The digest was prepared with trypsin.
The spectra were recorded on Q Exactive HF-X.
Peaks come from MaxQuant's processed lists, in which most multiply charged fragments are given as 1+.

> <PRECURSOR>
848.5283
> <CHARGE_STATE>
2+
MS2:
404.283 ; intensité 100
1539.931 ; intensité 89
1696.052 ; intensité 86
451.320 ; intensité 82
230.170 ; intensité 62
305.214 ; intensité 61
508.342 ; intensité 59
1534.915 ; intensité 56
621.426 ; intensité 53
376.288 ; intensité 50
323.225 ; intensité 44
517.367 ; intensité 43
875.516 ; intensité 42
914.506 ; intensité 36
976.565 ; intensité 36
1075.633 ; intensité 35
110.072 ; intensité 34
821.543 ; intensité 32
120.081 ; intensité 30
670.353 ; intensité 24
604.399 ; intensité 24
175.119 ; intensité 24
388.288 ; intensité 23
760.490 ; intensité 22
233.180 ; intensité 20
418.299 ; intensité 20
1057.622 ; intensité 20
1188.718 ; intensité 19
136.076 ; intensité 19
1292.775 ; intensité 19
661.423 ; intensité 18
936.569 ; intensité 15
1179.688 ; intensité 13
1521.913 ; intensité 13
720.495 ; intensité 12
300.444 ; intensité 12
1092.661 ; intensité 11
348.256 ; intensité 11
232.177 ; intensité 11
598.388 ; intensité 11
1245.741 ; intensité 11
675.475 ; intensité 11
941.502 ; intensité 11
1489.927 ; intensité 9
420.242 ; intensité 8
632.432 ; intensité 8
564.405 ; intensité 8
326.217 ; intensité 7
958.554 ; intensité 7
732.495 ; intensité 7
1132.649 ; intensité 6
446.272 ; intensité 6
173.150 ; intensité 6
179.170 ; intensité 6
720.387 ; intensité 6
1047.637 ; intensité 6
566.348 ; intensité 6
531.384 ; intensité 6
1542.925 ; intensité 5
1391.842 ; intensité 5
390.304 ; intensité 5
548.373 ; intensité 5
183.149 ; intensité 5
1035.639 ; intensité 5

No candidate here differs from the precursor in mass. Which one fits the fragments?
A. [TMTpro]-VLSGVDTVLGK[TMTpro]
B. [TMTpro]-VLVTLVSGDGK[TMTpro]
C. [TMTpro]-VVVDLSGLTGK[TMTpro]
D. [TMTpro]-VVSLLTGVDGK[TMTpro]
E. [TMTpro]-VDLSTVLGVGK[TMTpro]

The answer is A. Matched b and y ion counts: 20 for A, 8 for B, 6 for C, 6 for D and 6 for E.

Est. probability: 99%
Labelled peaks: 305.214 (whole tag); 376.288 (a1); 404.283 (b1); 451.320 (y1); 508.342 (y2); 517.367 (b2); 604.399 (b3); 621.426 (y3); 661.423 (b4); 720.495 (y4); 732.495 (a5); 760.490 (b5); 821.543 (y5); 875.516 (b6); 936.569 (y6); 958.554 (b7-18); 976.565 (b7); 1035.639 (y7); 1047.637 (a8); 1057.622 (b8-18); 1075.633 (b8); 1092.661 (y8); 1179.688 (y9); 1188.718 (b9); 1245.741 (b10); 1292.775 (y10); 1696.052 (precursor)